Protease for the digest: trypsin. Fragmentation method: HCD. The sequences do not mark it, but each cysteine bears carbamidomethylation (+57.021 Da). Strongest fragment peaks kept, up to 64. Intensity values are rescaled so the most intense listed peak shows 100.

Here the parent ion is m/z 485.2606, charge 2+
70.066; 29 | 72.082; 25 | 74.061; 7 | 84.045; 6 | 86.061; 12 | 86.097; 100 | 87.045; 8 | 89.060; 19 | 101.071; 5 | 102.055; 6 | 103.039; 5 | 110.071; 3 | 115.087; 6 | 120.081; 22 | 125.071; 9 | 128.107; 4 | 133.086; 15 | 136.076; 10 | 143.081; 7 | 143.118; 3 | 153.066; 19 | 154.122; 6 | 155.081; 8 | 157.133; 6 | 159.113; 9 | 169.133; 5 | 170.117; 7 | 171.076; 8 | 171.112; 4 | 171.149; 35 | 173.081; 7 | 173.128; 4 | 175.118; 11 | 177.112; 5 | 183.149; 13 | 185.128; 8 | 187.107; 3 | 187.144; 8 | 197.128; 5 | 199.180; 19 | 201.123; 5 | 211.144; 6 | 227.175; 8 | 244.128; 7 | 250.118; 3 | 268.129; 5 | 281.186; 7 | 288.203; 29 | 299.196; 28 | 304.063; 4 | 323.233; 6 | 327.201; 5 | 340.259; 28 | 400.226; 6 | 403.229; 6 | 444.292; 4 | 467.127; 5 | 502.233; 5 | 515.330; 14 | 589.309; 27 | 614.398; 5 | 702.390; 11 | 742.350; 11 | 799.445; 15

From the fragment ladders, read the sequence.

Precursor m/z 485.2606, charge 2+, neutral mass 968.507 Da.

The y-ion series, read from the C-terminus, with a start of 19.018 (water plus a proton):
y1 175.118: +156.100 = R
y2 288.203: +113.085 = L/I
y3 403.229: +115.026 = D
y4 589.309: +186.080 = W
y5 702.390: +113.081 = L/I
y6 799.445: +97.055 = P
Beyond the last y ion, up to the whole peptide (MH+): 170.07 = a stretch of undetermined residues

Reading from the N-terminal end, the b series starts at a proton (1.007):
b(n) 171.076: +170.069 = a stretch of undetermined residues
b(n) 268.129: +97.053 = P

So far the sequence reads [170.069 Da]PLWDLR, with masses in place of the unread parts. L = Leu or Ile.

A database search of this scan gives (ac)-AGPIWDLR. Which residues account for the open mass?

170.069 = (ac)-AG (calculated 170.069)
Its calculated mass is 968.508 Da, and the precursor gives 968.507.

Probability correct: 99%
What each peak is: {"y1": 175.118, "y2": 288.203, "y3": 403.229, "y4": 589.309, "y5": 702.390, "y6": 799.445, "y6(2+)": 400.226, "b2": 171.076, "b3": 268.129, "b2-H2O": 153.066, "b3-H2O": 250.118, "a1": 86.061, "a2": 143.081, "Imm-P": 70.066, "Imm-L/I": 86.097}